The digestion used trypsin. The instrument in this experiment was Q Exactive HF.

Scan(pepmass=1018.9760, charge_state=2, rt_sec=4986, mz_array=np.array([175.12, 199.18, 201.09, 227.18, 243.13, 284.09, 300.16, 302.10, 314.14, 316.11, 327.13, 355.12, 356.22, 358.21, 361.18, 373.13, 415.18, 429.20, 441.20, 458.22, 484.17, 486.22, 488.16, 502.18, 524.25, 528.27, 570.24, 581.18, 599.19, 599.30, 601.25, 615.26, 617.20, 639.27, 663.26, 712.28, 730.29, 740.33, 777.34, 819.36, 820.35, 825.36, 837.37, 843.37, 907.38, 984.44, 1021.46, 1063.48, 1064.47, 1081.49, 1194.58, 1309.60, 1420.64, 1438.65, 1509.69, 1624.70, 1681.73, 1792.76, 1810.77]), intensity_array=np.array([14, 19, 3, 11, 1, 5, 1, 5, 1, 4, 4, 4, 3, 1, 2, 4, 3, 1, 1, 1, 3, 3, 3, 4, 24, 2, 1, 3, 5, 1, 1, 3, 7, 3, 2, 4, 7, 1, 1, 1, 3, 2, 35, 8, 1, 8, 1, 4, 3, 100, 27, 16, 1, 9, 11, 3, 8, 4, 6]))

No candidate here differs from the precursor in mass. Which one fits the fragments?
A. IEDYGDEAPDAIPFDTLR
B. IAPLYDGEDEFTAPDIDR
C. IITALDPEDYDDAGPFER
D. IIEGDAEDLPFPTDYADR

The answer is D.

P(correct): 99%
Annotated peaks: 175.12 y1 +R | 361.18 y3 +AD | 524.25 y4 +Y | 639.27 y5 +D | 740.33 y6 +T | 837.37 y7 +P | 984.44 y8 +F | 1081.49 y9 +P | 1194.58 y10 +L | 1309.60 y11 +D | 1438.65 y12 +E | 1509.69 y13 +A | 1624.70 y14 +D | 1681.73 y15 +G | 1810.77 y16 +E | 227.18 b2 +II | 356.22 b3 +E | 528.27 b5 +GD | 599.30 b6 +A | 843.37 b8 +ED | 819.36 y7-H2O | 820.35 y7-NH3 | 1063.48 y9-H2O | 1064.47 y9-NH3 | 1420.64 y12-H2O | 1792.76 y16-H2O | 825.36 b8-H2O | 199.18 a2 | 201.09 int(AE) | 243.13 int(IE) | 284.09 int(EGD-H2O) | 300.16 int(IEG) | 302.10 int(EGD) | 314.14 int(PTD) | 316.11 int(DAE) | 358.21 int(LPF) | 373.13 int(EGDA) | 415.18 int(IEGD) | 429.20 int(AEDL) | 663.26 int(PTDYAD)